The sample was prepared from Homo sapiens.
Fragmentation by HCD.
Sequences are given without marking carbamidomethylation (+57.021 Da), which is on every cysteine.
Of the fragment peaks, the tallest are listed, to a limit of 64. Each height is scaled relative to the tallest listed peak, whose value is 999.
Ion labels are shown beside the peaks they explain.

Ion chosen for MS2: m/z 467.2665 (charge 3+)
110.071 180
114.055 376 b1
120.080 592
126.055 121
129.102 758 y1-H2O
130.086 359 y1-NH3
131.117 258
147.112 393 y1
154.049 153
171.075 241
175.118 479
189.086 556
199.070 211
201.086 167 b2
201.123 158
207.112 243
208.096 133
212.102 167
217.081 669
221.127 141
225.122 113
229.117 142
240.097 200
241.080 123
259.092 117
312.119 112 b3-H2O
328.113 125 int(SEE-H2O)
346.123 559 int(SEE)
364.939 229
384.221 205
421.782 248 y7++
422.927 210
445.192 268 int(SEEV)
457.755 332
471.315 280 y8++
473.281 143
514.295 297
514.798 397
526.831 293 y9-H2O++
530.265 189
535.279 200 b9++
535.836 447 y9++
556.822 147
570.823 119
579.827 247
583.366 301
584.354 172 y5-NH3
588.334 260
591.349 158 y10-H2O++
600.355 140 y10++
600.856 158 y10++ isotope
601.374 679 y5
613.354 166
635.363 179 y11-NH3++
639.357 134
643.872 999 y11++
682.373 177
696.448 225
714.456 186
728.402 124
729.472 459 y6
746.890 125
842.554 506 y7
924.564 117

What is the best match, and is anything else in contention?
(+42.01)-ASEEVLKNRAIK
Confidence in the match: confident, 99%

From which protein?
Nuclear pore complex protein Nup50 (NUP50, Q9UKX7), residues 30 to 41.